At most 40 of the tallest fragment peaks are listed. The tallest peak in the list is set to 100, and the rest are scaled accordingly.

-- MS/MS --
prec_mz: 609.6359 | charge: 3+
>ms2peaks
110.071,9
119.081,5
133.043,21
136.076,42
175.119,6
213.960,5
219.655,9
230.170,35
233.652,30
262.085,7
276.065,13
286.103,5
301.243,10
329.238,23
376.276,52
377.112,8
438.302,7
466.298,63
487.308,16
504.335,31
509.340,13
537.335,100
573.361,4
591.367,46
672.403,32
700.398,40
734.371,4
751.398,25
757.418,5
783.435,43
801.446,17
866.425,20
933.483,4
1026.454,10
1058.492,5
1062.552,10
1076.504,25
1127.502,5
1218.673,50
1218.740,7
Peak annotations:
376.276 y1
504.335 y2
591.367 y3
751.398 y4
866.425 y5
1026.454 y6
1127.502 y7
329.238 b1
466.298 b2
233.652 b2++
537.335 b3
700.398 b4
801.446 b5
1076.504 b7
487.308 y2-NH3
573.361 y3-H2O
734.371 y4-NH3
783.435 b5-H2O
1058.492 b7-H2O
301.243 a1
438.302 a2
509.340 a3
672.403 a4
262.085 internal TC(cam)
276.065 internal C(cam)D
377.112 internal TC(cam)D
110.071 immonium H
133.043 immonium C(cam)
136.076 immonium Y
230.170 cleaved tag
Putative peptide: (tmt)-VHAYTC(cam)DC(cam)SQK(tmt) (prob. 0.99)
Error: +0.1 ppm; Cleavages seen: 10 of 10; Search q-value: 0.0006; Observed mass: 1825.886 Da; Residues the ladder does not order: none

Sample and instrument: The sample originates from Homo sapiens. Sample conditions: material: esophageal biopsy; multiplexed: Barrett's esophagus, paired adjacent normal and non-Barrett's control biopsies. The proteins underwent trypsin digestion. Mass spectrometer used: Q Exactive HF-X. Processing: isotope clusters collapsed and converted to charge 1; other peaks left as measured.